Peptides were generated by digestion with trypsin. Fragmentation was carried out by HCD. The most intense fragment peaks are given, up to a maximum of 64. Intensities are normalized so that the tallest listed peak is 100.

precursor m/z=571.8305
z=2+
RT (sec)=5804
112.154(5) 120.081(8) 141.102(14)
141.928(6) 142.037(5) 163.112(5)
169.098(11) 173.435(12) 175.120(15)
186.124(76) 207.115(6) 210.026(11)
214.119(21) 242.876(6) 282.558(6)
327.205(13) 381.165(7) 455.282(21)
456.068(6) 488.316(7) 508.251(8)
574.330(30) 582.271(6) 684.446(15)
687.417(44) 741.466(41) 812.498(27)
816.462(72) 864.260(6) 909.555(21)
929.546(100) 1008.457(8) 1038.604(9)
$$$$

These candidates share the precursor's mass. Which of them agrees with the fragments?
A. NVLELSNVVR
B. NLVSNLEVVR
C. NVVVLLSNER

Candidate A.

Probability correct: 99%
Fragment assignments: 175.120 is y1 +R, 574.330 is y5, 687.417 is y6 +L, 816.462 is y7 +E, 929.546 is y8 +L, 214.119 is b2 +NV, 327.205 is b3 +L, 186.124 is a2